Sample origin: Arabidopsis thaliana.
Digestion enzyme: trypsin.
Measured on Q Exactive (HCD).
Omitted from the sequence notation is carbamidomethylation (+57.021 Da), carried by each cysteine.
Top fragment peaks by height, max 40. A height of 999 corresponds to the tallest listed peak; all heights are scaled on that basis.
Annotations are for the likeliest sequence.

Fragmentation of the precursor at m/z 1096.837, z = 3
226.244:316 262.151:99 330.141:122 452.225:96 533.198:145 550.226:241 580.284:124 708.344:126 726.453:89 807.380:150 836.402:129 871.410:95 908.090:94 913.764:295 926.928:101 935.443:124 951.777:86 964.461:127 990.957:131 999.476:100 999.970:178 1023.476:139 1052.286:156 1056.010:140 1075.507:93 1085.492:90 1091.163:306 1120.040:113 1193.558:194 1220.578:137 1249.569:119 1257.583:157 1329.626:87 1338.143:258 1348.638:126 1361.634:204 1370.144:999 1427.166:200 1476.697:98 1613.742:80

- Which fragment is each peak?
  262.151 is y2; 452.225 is y3; 580.284 is y4; 708.344 is y5; 836.402 is y6; 964.461 is y7; 1220.578 is y9; 1348.638 is y10; 1476.697 is y11; 1613.742 is y12; 807.380 is y12^2+; 871.410 is y13^2+; 935.443 is y14^2+; 999.476 is y15^2+; 1056.010 is y16^2+; 1120.040 is y17^2+; 1193.558 is y18^2+; 1257.583 is y19^2+; 1370.144 is y21^2+; 1427.166 is y22^2+; 1023.476 is y24^3+; 550.226 is b5; 926.928 is y14-NH3^2+; 990.957 is y15-NH3^2+; 1338.143 is y21-CH4SO^2+; 1361.634 is y21-NH3^2+; 533.198 is b5-NH3; 1075.507 is p-CH4SO^3+; 1091.163 is p-NH3^3+; 330.141 is internal SQN; 999.970 is y15^2+ isotope

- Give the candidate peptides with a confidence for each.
  GYSQNPQQM(ox)QLQQQHQQQQQQQQW(kyn)SR, high, 90%